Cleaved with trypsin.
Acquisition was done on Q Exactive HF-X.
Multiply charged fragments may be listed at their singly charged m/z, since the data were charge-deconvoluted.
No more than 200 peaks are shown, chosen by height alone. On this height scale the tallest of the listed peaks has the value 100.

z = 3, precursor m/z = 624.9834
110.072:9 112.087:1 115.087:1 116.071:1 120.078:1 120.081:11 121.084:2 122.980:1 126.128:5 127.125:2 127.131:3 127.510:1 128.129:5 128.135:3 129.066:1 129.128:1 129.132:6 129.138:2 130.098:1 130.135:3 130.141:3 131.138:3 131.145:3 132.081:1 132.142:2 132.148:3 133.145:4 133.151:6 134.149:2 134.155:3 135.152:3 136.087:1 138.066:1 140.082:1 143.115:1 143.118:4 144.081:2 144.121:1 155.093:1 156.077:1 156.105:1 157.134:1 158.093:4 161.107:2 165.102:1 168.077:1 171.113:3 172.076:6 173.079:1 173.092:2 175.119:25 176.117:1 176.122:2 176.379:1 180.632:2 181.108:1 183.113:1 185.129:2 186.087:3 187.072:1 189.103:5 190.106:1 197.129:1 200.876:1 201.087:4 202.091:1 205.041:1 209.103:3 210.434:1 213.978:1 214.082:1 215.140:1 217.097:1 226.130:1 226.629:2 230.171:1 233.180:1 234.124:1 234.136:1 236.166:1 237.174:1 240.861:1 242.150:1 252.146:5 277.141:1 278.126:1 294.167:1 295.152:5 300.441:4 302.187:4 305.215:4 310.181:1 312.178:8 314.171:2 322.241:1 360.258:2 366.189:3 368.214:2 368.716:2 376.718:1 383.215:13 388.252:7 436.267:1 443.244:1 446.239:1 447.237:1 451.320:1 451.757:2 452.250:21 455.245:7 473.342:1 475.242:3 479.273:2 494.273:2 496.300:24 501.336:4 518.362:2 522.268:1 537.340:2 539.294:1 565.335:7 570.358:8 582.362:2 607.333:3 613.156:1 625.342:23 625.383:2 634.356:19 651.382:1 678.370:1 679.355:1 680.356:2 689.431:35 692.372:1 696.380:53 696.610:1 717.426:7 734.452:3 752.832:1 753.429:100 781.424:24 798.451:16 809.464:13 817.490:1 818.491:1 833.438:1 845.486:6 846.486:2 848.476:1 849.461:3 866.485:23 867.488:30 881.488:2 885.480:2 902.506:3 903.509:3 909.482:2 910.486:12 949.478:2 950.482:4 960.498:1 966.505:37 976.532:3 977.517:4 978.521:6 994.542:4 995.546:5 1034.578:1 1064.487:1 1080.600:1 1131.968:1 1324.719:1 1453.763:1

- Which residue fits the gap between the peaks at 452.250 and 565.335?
  Observed difference: 113.085. Matching residue: leucine or isoleucine (L/I). Residue mass: 113.084.

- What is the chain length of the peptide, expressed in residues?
  The peptide is 13 residues long.

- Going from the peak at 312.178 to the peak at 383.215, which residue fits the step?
  A gap of 71.037 fits alanine (A), residue mass 71.037.

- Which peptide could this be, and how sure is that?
  (tmtpro)-M(ox)LS(ph)FQGLAELAHR (firm, 99%)

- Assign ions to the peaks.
  696.380 -> y6+ | 966.505 -> b6-H3PO4+ | 175.119 -> y1+ | 781.424 -> b4-H3PO4+ | 496.300 -> y4+ | 866.485 -> y8+ | 452.250 -> b1+ | 634.356 -> b3-H3PO4+ | 809.464 -> y7+ | 383.215 -> y3+ | 120.081 -> imm(F) | 110.072 -> imm(H) | 312.178 -> y2+ | 565.335 -> b2+ | 133.151 -> tag reporter | 129.132 -> tag reporter | 126.128 -> tag reporter | 295.152 -> y2-NH3+ | 128.129 -> tag reporter | 305.215 -> tag ion | 158.093 -> y1-NH3+ | 977.517 -> y9-NH3+ | 133.145 -> tag reporter | 143.118 -> int(GL-CO) | 501.336 -> b2-CH4SO+ | 994.542 -> y9+ | 201.087 -> int(AE) | 130.135 -> tag reporter | 366.189 -> y3-NH3+ | 131.138 -> tag reporter | 128.135 -> tag reporter | 132.148 -> tag reporter | 976.532 -> y9-H2O+ | 849.461 -> y8-NH3+ | 127.131 -> tag reporter | 135.152 -> tag reporter | 131.145 -> tag reporter | 134.155 -> tag reporter | 209.103 -> int(AH) | 130.141 -> tag reporter | 607.333 -> y5-H2O+ | 186.087 -> int(QG) | 171.113 -> int(GL) | 132.142 -> tag reporter | 134.149 -> tag reporter | 129.138 -> tag reporter | 176.122 -> y1+ isotope | 127.125 -> tag reporter | 185.129 -> int(LA) | 479.273 -> y4-NH3+ | 909.482 -> b5-H3PO4+ | 173.092 -> int(AE-CO) | 537.340 -> a2+ | 314.171 -> int(LAE) | 121.084 -> imm(F) isotope | 1064.487 -> b6+ | 679.355 -> y6-NH3+ | 157.134 -> int(LA-CO) | 294.167 -> y2-H2O+ | 112.087 -> imm(R-NH3) | 242.150 -> int(GLA) | 181.108 -> int(AH-CO) | 848.476 -> y8-H2O+ | 678.370 -> y6-H2O+ | 144.121 -> int(GL-CO) isotope | 129.128 -> tag reporter | 446.239 -> int(FQGL) | 202.091 -> int(AE) isotope

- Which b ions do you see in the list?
  b1, b2 and b6.

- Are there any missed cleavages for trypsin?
  None present.